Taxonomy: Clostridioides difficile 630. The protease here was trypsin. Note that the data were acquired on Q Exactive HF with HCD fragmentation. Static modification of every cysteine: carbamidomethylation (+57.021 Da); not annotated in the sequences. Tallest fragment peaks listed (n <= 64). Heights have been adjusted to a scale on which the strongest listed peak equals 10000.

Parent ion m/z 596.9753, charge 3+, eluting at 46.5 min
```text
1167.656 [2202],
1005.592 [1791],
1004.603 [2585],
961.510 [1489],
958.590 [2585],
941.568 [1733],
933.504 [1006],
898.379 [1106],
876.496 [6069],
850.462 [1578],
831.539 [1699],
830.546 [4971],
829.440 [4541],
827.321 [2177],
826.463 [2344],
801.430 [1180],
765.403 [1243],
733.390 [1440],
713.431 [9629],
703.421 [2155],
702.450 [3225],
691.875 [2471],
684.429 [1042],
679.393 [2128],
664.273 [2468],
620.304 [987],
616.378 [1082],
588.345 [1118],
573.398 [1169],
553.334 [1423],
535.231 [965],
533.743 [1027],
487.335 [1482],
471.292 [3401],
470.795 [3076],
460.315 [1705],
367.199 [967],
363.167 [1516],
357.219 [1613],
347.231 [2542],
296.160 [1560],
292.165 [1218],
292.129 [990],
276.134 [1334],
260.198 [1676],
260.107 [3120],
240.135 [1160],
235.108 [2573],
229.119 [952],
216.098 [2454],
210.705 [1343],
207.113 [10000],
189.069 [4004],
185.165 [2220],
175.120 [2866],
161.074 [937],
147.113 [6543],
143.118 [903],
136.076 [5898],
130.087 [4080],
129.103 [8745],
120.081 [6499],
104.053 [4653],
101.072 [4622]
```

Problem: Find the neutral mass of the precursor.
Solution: M = (m/z − 1.00728) × 3 = 1787.904 Da.

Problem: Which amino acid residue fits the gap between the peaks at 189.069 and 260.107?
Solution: Subtraction gives 71.038, which matches the residue mass of alanine (A) (71.037).

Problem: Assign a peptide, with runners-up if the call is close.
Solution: MGAFSQYKYPEALKR
Estimated probability: 99%
Other candidates: -

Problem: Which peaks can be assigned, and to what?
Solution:
mz,ion
175.12,y1
487.34,y4
616.38,y5
713.43,y6
357.22,y6^2
876.50,y7
1167.66,y9
691.88,y11^2
765.40,y12^2
829.44,y14^2
189.07,b2
260.11,b3
161.07,a2
276.13,int(GAF)
363.17,int(FSQ)
101.07,immonium Q
104.05,immonium M
120.08,immonium F
136.08,immonium Y

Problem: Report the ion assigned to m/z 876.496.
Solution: The ion y7 accounts for m/z 876.496: the last 7 residues (YPEALKR), charge 1+.

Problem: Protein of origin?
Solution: Aldehyde-alcohol dehydrogenase (adhE1, Q184F6), residues 764 to 778.

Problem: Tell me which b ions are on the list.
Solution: b2 and b3.

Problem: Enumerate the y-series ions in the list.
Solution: y1, y4, y5, y6, y7, y9, y11, y12 and y14.